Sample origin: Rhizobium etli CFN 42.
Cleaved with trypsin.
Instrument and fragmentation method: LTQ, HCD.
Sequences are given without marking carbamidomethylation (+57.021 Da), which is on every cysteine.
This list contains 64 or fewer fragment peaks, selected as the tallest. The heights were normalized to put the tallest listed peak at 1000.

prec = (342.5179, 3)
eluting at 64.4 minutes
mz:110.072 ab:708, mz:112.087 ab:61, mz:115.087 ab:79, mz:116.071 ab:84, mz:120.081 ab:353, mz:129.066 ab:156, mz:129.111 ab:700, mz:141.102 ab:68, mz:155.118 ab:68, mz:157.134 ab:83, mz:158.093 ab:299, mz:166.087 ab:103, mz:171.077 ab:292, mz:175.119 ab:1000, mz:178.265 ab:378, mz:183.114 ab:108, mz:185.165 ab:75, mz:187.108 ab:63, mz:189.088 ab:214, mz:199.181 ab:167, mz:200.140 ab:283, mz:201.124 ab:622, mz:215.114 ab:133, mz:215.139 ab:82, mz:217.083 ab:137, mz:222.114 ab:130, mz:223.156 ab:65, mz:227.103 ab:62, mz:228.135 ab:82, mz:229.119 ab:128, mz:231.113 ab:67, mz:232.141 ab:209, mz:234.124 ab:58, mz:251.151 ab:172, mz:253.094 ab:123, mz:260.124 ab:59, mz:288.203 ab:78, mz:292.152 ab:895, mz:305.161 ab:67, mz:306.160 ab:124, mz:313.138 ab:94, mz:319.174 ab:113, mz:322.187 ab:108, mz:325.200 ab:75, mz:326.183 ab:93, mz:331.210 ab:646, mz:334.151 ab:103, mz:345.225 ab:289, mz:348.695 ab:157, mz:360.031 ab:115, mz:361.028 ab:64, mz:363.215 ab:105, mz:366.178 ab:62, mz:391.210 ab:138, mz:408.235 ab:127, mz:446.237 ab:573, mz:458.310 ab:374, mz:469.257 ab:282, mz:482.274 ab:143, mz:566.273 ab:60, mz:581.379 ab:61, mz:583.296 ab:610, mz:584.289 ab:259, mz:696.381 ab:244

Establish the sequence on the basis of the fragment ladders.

Since the precursor at m/z 342.5179 has charge 3+, its neutral mass is 1024.532 Da.

The y series is read from the C-terminus and starts from water plus a proton (19.018):
y1 175.119: +156.101 = R
y2 232.141: +57.022 = G
y3 331.210: +99.069 = V
y4 446.237: +115.027 = D
y5 583.296: +137.059 = H
y6 696.381: +113.085 = L/I
MH+ exceeds the last y ion by 329.16, corresponding to a gap, not read here

Combined: (329.16 Da)LHDVGR. These steps give only the mass of each gap. L is written for L/I.

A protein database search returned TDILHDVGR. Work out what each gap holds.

The gap of 329.16 is TDI, calculated 329.159.
The whole peptide comes to 1024.530 Da, against 1024.532 measured.

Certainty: 99%
Peak identities: y1 175.119; y5(2+) 292.152; immonium H 110.072; y3 331.210; int(DI-CO) 201.124; y5 583.296; y4 446.237; y1-NH3 158.093; y6 696.381; a2 189.088; y2 232.141; int(LH) 251.151; y6(2+) 348.695; b2 217.083; y2-NH3 215.114; int(DI) 229.119; int(HD) 253.094; int(LH-CO) 223.156; int(LHD) 366.178; immonium R-NH3 112.087; y5-NH3 566.273